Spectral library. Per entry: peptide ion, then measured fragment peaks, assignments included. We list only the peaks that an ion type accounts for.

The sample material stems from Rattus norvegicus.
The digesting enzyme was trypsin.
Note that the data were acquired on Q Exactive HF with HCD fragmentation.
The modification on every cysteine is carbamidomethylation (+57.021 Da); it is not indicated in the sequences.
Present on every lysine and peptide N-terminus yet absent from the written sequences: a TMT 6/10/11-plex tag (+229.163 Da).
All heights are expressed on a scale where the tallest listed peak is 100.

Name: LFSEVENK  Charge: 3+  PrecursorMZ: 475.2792
102.056, 37 imm E
120.081, 10 imm F
201.124, 5 internal EV-CO
229.118, 4 internal EV
230.171, 50 whole tag
315.261, 6 a1
343.254, 16 b1
376.276, 57 y1
473.291, 9 y2-NH3
490.321, 82 b2
559.346, 15 b3-H2O
577.354, 24 b3
601.351, 15 y3-H2O
619.363, 46 y3
678.400, 21 a4
688.389, 9 b4-H2O
706.399, 100 b4
718.434, 5 y4
805.468, 20 b5
934.513, 4 b6
Est. probability: 99%